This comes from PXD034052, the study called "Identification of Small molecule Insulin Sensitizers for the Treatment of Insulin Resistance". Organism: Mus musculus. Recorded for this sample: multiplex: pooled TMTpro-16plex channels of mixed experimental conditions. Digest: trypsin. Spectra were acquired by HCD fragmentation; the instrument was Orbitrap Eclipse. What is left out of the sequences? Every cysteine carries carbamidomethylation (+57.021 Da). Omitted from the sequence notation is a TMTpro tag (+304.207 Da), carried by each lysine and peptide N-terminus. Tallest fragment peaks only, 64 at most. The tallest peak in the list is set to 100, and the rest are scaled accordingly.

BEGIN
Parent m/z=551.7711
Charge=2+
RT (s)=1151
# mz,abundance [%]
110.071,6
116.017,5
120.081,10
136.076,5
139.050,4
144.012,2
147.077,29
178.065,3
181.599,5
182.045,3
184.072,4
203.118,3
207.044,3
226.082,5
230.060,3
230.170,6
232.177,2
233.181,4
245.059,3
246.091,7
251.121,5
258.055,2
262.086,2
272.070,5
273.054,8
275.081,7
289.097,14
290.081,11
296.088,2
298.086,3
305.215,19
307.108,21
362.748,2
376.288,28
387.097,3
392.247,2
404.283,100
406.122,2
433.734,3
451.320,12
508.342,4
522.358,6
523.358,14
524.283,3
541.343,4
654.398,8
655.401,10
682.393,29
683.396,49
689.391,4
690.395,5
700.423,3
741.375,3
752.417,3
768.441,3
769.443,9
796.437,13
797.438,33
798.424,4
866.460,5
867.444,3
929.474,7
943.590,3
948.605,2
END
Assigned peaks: 147.077 -> y2, 307.108 -> y3, 404.283 -> b1, 682.393 -> b3, 796.437 -> b4, 289.097 -> y3-H2O, 376.288 -> a1, 523.358 -> a2, 654.398 -> a3, 768.441 -> a4, 246.091 -> internal MN, 275.081 -> internal NC, 406.122 -> internal MNC, 120.081 -> immonium F, 305.215 -> cleaved tag
Best match: VFMNCAG
Assignment confidence: fairly high, 85%
Modifications: only the fixed ones
Theoretical neutral mass: 1101.5272 Da
Mass error: +0.4 ppm
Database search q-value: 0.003
Source protein: Transcription elongation factor SPT6 (Supt6h, Q62383)
Termini: one end was not made by the enzyme
Order not fixed by the main ion series: F2-M3, A6-G7